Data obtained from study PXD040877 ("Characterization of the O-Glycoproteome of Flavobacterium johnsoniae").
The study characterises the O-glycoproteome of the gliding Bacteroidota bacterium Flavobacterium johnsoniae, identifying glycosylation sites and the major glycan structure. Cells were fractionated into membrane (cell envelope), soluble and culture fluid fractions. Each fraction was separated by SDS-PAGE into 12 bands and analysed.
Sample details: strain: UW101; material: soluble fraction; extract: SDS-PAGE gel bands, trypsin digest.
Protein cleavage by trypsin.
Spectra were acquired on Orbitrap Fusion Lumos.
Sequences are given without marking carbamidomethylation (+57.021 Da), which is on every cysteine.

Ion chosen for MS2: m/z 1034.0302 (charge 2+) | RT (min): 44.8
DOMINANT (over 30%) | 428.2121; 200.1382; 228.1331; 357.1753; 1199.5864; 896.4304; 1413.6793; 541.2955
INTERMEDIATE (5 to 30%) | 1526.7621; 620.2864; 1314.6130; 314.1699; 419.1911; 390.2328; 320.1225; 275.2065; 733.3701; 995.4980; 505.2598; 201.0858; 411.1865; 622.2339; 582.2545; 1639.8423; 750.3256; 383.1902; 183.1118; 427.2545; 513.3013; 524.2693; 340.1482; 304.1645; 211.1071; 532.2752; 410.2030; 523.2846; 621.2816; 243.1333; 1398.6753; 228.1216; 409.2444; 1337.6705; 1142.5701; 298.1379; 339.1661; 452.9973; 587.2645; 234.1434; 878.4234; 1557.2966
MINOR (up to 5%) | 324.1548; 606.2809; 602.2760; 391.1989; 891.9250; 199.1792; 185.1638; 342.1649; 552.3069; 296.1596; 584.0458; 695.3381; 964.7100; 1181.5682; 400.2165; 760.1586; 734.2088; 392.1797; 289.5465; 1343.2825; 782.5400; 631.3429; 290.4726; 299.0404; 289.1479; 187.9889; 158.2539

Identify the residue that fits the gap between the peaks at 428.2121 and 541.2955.
Spacing 113.0834 -> leucine or isoleucine (L/I), residue mass 113.0841.

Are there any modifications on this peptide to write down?
Nope.

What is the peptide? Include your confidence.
{"NIEAIIVDGFVYLDDDKK": "very high, 99%"}

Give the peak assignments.
a(2) at 200.1382 | int. EA at 201.0858 | b(2)-NH3 at 211.1071 | b(2) at 228.1331 | int. IE at 243.1333 | y(2) at 275.2065 | int. IEA-H2O at 296.1596 | int. GFV at 304.1645 | int. IEA at 314.1699 | int. DGF at 320.1225 | b(3)-H2O at 339.1661 | b(3)-NH3 at 340.1482 | b(3) at 357.1753 | y(3) at 390.2328 | int. YLD at 392.1797 | a(4) at 400.2165 | b(4)-H2O at 410.2030 | b(4)-NH3 at 411.1865 | int. VDGF at 419.1911 | int. IEAI at 427.2545 | b(4) at 428.2121 | y(4) at 505.2598 | a(5) at 513.3013 | b(5)-H2O at 523.2846 | b(5)-NH3 at 524.2693 | b(5) at 541.2955 | y(5)-H2O at 602.2760 | y(5) at 620.2864 | y(6) at 733.3701 | y(7)-H2O at 878.4234 | y(7) at 896.4304 | y(8) at 995.4980 | y(9) at 1142.5701 | y(10)-H2O at 1181.5682 | y(10) at 1199.5864 | y(11) at 1314.6130 | y(12) at 1413.6793 | y(13) at 1526.7621 | y(14) at 1639.8423

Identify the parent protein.
Deoxyinosine 3'endonuclease (Endonuclease V)-like protein (Fjoh_0480, A5FMQ9), residues 67 to 84.

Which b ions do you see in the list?
b2, b3, b4 and b5.

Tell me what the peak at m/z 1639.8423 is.
The peak at m/z 1639.8423 comes from y(14), that is, the last 14 residues (IIVDGFVYLDDDKK), charge 1+.

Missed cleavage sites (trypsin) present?
1 skipped, after K17.